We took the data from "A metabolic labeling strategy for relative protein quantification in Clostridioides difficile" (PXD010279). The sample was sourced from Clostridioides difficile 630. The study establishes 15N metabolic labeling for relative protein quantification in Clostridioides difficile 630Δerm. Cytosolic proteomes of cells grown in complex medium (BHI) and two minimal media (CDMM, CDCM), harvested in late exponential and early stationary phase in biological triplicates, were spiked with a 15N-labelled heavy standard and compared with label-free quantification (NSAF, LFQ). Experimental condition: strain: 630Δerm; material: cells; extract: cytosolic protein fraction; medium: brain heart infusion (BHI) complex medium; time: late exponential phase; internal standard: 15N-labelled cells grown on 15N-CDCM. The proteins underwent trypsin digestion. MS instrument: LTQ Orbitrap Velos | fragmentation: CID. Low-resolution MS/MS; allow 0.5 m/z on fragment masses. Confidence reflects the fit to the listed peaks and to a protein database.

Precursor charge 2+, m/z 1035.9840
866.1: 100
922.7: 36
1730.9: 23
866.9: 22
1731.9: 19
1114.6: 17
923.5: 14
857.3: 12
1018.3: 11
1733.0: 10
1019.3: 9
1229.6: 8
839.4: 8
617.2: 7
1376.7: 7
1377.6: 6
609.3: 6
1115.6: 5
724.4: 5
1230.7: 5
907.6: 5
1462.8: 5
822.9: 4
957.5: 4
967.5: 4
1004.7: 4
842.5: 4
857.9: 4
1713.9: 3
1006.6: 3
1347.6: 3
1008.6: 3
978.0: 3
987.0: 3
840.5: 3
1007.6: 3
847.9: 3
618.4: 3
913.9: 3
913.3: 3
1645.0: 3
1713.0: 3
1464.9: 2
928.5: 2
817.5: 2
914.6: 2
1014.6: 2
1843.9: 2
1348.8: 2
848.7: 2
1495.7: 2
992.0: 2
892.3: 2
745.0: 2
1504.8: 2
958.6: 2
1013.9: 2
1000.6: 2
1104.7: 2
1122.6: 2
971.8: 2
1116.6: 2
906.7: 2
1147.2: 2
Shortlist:
1. VQIPEQFDFKDDSNSSSK (99%)
Modified residues: none
Chemical formula: C89H135N23O34
Calculated mass: 2069.9542 Da
Error: -0.4 ppm
Explained intensity: 62%
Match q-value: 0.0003
From protein: DUF4132 domain-containing protein (CD630_03400, Q18D80)
Protein positions: 649-666
Precursor neutral mass: 2069.953 Da
Interpreted peaks: 609.3 -> y6, 724.4 -> y7, 817.5 -> y14^2, 839.4 -> y8, 840.5 -> y8 iso1, 842.5 -> b7, 866.1 -> y15^2, 922.7 -> y16^2, 957.5 -> b8, 958.6 -> b8 iso1, 967.5 -> y9, 1104.7 -> b9, 1114.6 -> y10, 1115.6 -> y10 iso1, 1229.6 -> y11, 1230.7 -> y11 iso1, 1376.7 -> y12, 1377.6 -> y12 iso1, 1462.8 -> b12, 1504.8 -> y13, 1713.9 -> y15-NH3, 1730.9 -> y15, 1731.9 -> y15 iso1, 1843.9 -> y16